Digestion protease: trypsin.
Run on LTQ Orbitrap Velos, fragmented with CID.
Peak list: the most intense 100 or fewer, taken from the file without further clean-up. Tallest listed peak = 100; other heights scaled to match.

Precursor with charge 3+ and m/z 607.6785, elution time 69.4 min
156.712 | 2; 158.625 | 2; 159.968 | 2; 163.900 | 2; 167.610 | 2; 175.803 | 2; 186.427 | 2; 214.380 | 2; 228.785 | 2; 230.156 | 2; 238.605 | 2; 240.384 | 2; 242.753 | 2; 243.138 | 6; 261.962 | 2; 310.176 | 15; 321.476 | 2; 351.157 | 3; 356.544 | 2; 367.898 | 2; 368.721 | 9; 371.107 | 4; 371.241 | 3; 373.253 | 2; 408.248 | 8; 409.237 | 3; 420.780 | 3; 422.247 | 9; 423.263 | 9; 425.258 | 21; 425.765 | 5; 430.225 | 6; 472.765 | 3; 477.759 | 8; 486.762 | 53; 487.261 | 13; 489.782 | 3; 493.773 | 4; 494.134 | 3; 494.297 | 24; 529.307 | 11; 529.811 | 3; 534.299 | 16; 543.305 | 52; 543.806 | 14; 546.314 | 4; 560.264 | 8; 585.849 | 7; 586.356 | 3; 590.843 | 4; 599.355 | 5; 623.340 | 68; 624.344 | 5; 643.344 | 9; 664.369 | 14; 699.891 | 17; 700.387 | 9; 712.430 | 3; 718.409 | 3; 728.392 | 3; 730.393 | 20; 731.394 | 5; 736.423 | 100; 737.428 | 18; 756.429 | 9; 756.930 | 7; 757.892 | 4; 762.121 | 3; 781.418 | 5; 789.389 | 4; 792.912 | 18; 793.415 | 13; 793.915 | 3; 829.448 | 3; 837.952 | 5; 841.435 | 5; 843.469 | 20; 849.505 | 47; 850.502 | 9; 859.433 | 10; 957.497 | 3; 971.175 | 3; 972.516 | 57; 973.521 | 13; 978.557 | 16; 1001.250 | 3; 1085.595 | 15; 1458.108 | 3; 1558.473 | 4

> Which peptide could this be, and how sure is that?
  ITRVEMLEIIEAIYK (0.99)

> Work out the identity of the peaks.
310.176 [y2], 368.721 [y6²⁺], 371.241 [b3], 422.247 [b7²⁺], 423.263 [y3], 425.258 [y7²⁺], 477.759 [b8-H2O²⁺], 486.762 [b8²⁺], 487.261 [int MLEI], 489.782 [y8²⁺], 494.297 [y4], 534.299 [b9-H2O²⁺], 543.305 [b9²⁺], 543.806 [b9²⁺ iso1], 546.314 [y9²⁺], 590.843 [b10-H2O²⁺], 599.355 [b5], 623.340 [y5], 624.344 [y5 iso1], 664.369 [b11²⁺], 699.891 [b12²⁺], 700.387 [b12²⁺ iso1], 718.409 [y6-H2O], 730.393 [b6], 731.394 [b6 iso1], 736.423 [y6], 737.428 [y6 iso1], 756.429 [b13²⁺], 756.930 [b13²⁺ iso1], 829.448 [b14-NH3²⁺], 837.952 [b14²⁺], 843.469 [b7], 849.505 [y7], 850.502 [y7 iso1], 972.516 [b8], 973.521 [b8 iso1], 978.557 [y8], 1085.595 [b9]